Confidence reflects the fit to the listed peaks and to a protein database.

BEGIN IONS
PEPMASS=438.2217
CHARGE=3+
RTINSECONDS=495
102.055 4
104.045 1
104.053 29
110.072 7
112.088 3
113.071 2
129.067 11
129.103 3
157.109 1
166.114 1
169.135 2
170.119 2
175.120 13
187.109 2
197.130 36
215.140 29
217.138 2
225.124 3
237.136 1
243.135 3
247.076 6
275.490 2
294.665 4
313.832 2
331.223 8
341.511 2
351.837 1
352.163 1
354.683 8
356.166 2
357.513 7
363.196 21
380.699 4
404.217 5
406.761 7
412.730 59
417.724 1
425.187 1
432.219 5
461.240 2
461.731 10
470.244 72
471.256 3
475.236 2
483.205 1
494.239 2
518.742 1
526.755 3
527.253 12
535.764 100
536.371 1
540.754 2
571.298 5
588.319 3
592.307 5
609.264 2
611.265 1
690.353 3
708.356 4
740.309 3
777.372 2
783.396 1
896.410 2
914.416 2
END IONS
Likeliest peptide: EIMDVHQERR (confidence 99%)
Elemental formula: C53H89N19O18S
Theoretical neutral mass: 1311.6354 Da
Explained intensity: 80%
Backbone bonds with an ion: 8 of 9
Residues whose order the peaks leave open: Q7-E8
Annotation: 102.055 a1; 104.053 imm(M); 110.072 imm(H); 112.088 imm(R-NH3); 157.109 y1-H2O; 166.114 y2++; 175.120 y1; 215.140 a2; 225.124 b2-H2O; 237.136 VH internal; 243.135 b2; 247.076 MD internal; 294.665 y4++; 313.832 y7+++; 331.223 y2; 352.163 DVH internal; 354.683 y5-NH3++; 356.166 b3-H2O; 357.513 y8+++; 363.196 y5++; 404.217 y6-NH3++; 412.730 y6++; 432.219 precursor-H2O+++; 461.240 y7-H2O++; 461.731 y7-NH3++; 470.244 y7++; 483.205 b8-NH3++; 494.239 VHQE internal; 526.755 y8-H2O++; 527.253 y8-NH3++; 535.764 y8++; 571.298 y4-NH3; 588.319 y4; 592.307 y9++; 708.356 y5-NH3

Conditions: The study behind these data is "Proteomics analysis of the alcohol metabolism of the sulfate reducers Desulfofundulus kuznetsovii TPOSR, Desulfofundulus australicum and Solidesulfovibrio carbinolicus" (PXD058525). Recorded for this sample: material: cells; genotype: wild type; treatment: electron donor: ethanol; dose: 20 mM; medium: sulfate basal medium with cobalt and vitamin B12; time: mid-exponential phase. The digesting enzyme was trypsin. For these measurements the instrument was Orbitrap Exploris 480 and fragmentation was done by HCD.